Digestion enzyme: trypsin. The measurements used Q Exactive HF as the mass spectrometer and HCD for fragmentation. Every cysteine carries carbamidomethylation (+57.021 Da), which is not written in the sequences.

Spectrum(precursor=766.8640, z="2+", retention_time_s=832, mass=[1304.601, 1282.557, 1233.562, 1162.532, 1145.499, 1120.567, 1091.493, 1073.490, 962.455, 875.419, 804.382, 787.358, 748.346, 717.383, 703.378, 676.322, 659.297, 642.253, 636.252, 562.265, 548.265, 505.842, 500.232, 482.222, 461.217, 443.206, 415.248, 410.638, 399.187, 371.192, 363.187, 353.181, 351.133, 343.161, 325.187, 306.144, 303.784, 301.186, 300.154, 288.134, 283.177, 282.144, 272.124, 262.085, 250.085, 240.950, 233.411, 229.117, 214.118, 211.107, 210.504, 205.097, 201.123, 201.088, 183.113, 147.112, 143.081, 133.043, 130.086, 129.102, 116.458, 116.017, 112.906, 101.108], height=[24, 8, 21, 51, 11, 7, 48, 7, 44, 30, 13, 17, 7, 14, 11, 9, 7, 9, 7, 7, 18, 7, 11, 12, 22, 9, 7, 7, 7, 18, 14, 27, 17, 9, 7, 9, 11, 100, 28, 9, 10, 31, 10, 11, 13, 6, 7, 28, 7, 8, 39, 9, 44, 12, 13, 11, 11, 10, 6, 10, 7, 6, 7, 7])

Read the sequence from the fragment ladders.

Precursor m/z 766.8640 at 2+ works out to 1531.713 Da neutral mass.

From a start of water plus a proton (19.018), the y ions read from the C-terminal end:
y1 147.112: +128.094 = K
y3 363.187: +216.075 = possibly D + T, or E + S (order not shown)
y5 548.265: +185.078 = possibly A + N, or G + Q (order not shown)
y6 676.322: +128.057 = Q
y7 804.382: +128.060 = Q
y8 875.419: +71.037 = A
y9 962.455: +87.036 = S
y10 1091.493: +129.038 = E
y11 1162.532: +71.039 = A
y12 1233.562: +71.030 = A
y13 1304.601: +71.039 = A
Whole peptide (MH+) minus the last y ion: 228.12 = possibly D + L/I, or E + V (order not shown)

The b-ion series, read from the N-terminus, with a start of 1.007 (one proton):
b2 229.117: +228.110 = possibly D + L/I, or E + V, or M + P (order not shown)
b3 300.154: +71.037 = A
b4 371.192: +71.038 = A

Putting the steps together: [228.110]AAAESAQQ[185.078][216.075]K. This is not a full sequence.

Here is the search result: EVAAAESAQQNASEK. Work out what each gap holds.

EV accounts for the 228.110 gap (calc. 228.111).
NA accounts for the 185.078 gap (calc. 185.080).
SE accounts for the 216.075 gap (calc. 216.075).
Whole peptide: calculated 1531.711 Da, measured 1531.713.

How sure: secure, 99%
Fragment annotation: y1+ at 147.112, y3+ at 363.187, y5+ at 548.265, y6+ at 676.322, y7+ at 804.382, y8+ at 875.419, y9+ at 962.455, y10+ at 1091.493, y11+ at 1162.532, y12+ at 1233.562, y13+ at 1304.601, b2+ at 229.117, b3+ at 300.154, b4+ at 371.192, y1-H2O+ at 129.102, y1-NH3+ at 130.086, y6-NH3+ at 659.297, y7-NH3+ at 787.358, y10-H2O+ at 1073.490, y11-NH3+ at 1145.499, b2-H2O+ at 211.107, b3-H2O+ at 282.144, b4-H2O+ at 353.181, a2+ at 201.123, internal AA at 143.081, internal AE at 201.088, internal AAA at 214.118, internal AAE at 272.124, internal AAAE at 343.161, Imm-K at 101.108